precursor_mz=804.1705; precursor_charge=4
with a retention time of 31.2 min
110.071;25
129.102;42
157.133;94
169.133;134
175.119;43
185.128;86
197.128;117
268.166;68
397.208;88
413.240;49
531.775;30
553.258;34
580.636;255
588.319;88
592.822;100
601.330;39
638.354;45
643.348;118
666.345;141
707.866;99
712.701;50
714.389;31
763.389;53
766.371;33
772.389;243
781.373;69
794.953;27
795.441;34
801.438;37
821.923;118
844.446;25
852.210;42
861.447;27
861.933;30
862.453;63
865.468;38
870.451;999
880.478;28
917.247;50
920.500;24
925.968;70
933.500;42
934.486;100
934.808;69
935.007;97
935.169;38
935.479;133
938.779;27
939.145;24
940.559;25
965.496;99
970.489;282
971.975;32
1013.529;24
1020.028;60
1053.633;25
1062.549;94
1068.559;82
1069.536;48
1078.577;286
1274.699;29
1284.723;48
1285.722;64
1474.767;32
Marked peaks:
m/z 157.133: a2
m/z 169.133: int(PV-CO)
m/z 175.119: y1
m/z 185.128: b2
m/z 197.128: int(PV)
m/z 268.166: int(PVA)
m/z 397.208: int(PVAE)
m/z 413.240: b4
m/z 553.258: int(PPKDD)
m/z 580.636: y16^3+
m/z 588.319: b11^2+
m/z 592.822: y11^2+
m/z 643.348: y12^2+
m/z 666.345: int(PPKDDI)
m/z 707.866: y13^2+
m/z 712.701: y20^3+
m/z 763.389: y14-H2O^2+
m/z 772.389: y14^2+
m/z 821.923: y15^2+
m/z 861.447: y16-H2O^2+
m/z 861.933: y16-NH3^2+
m/z 870.451: y16^2+
m/z 925.968: y17-H2O^2+
m/z 934.486: y26^3+
m/z 965.496: b9
m/z 970.489: y18^2+
m/z 1020.028: y19^2+
m/z 1068.559: y20^2+
m/z 1078.577: b10
m/z 1274.699: b12
m/z 1474.767: b14
Possible peptides:
1. AIIDPPKDDIPVAEPVEETPETAAAALRER, probability 0.90
Error: -1.1 ppm | Backbone bonds with an ion: 13 of 29 | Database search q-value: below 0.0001 | Protein match: Peptidoglycan glycosyltransferase (Amuc_0514, B2UNY2) | Position in protein: 677-706 | Species: Akkermansia muciniphila | Observed mass: 3212.653 Da

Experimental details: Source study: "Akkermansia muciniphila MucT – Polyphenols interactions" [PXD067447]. The material is from Akkermansia muciniphila ATCC BAA-835. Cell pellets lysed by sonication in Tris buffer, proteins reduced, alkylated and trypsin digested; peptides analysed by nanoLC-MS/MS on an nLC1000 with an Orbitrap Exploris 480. Recorded for this sample: strain: MucT (ATCC BAA-835); material: cells; medium: basal medium; treatment: vehicle control; time: 12 h. Cleavage enzyme: trypsin. MS/MS on Orbitrap Exploris 480, fragmentation by HCD.